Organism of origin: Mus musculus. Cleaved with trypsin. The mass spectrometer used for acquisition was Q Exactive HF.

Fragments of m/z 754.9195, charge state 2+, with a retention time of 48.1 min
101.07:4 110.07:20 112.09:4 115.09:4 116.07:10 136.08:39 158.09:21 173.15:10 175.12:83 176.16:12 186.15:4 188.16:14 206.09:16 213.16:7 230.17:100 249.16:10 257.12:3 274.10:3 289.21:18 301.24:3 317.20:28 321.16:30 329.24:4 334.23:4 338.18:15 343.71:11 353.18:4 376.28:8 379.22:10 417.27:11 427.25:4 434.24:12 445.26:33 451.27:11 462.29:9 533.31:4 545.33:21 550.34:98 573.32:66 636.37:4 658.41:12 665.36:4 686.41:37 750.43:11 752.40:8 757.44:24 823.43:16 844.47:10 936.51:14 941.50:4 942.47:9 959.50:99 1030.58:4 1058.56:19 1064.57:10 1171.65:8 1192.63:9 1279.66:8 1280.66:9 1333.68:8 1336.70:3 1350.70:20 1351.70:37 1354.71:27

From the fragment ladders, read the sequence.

The precursor sits at m/z 754.9195 with charge 2+, so the neutral mass is 1507.824 Da.

The y-ion series, read from the C-terminus, with a start of 19.018 (water plus a proton):
y1 175.12: +156.10 = R
y2 338.18: +163.06 = Y
y3 451.27: +113.09 = L/I
y4 550.34: +99.07 = V
y5 665.36: +115.02 = D
y6 752.40: +87.04 = S
y7 823.43: +71.03 = A
y8 936.51: +113.08 = L/I
y9 1064.57: +128.06 = Q
y10 1192.63: +128.06 = Q
From the final y ion to the full peptide (MH+): 316.20 = S with the terminal +229.16

Start at 1.007 (a proton) and follow the b series from the N-terminus:
b1 317.20: +316.19 = S with the terminal +229.16
b2 445.26: +128.06 = Q
b3 573.32: +128.06 = Q
b4 686.41: +113.09 = L/I
b5 757.44: +71.03 = A
b6 844.47: +87.03 = S
b7 959.50: +115.03 = D
b8 1058.56: +99.06 = V
b9 1171.65: +113.09 = L/I
From the last b ion to the whole peptide (MH+, less water): 319.17 = tentatively R + Y, order unknown

Sequence matched: [TMT6plex]-SQQLASDVLYR (theoretical mass 1507.820 Da). The mass differences alone cannot distinguish L from I.

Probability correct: 0.99
Annotated peaks:
| m/z | ion |
|---|---|
| 230.17 | intact tag |
| 959.50 | b7 |
| 550.34 | y4 |
| 175.12 | y1 |
| 573.32 | b3 |
| 136.08 | imm Y |
| 686.41 | b4 |
| 445.26 | b2 |
| 321.16 | y2-NH3 |
| 317.20 | b1 |
| 757.44 | b5 |
| 545.33 | a3 |
| 158.09 | y1-NH3 |
| 1058.56 | b8 |
| 289.21 | a1 |
| 823.43 | y7 |
| 338.18 | y2 |
| 936.51 | y8 |
| 658.41 | a4 |
| 434.24 | y3-NH3 |
| 451.27 | y3 |
| 417.27 | a2 |
| 1064.57 | y9 |
| 844.47 | b6 |
| 1192.63 | y10 |
| 942.47 | b7-NH3 |
| 752.40 | y6 |
| 1171.65 | b9 |
| 213.16 | int. VL |
| 941.50 | b7-H2O |
| 112.09 | imm R-NH3 |
| 665.36 | y5 |
| 1030.58 | a8 |
| 101.07 | imm Q |
| 533.31 | y4-NH3 |
| 427.25 | b2-H2O |
| 274.10 | int. ASD |
| 257.12 | int. QQ |